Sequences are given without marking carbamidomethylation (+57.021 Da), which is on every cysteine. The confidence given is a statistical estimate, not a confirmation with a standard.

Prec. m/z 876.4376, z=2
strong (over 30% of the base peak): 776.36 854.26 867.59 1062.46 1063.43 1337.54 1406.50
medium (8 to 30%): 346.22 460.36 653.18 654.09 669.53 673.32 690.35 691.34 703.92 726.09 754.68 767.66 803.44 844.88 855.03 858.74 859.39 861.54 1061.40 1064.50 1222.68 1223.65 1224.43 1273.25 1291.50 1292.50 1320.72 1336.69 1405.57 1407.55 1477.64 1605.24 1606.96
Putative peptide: TVTINCPFKTEN[+0.9840]AQK, probability 95%
Mods: deamidation on N12
Molecular formula: C75H122N20O26S
Error: +2.7 ppm
Matched intensity: 56%
Cleavages seen: 10 of 14
Taxon: Homo sapiens
Residues the ladder does not order: T1-V2, P7-K9, T10-E11
Fragment annotation:
  346.22 y3
  1063.43 y9
  1223.65 y10
  1337.54 y11
  669.53 y11^2
  726.09 y12^2
  776.36 y13^2
  1061.40 b9
  1291.50 b11
  1406.50 b12
  703.92 b12^2
  1477.64 b13
  803.44 b14^2
  673.32 y6-H2O
  867.59 precursor-H2O^2
  1064.50 y9 isotope
  1292.50 b11 isotope
  1407.55 b12 isotope

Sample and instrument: Sample source (organism): Homo sapiens. The sample: run type: fraction series; strain: OECM-1 and SCC4 cell lysate (mixed); material: antigens immunoprecipitated with salivary IgA; treatment: pull-down with pooled salivary IgA (peptide M beads); extract: SDS-PAGE in-gel tryptic digest; fraction: gel slice 04. The digesting enzyme was trypsin. Instrument: LTQ Orbitrap XL (fragmentation by CID). MS2 resolution: low (0.5 m/z tolerance).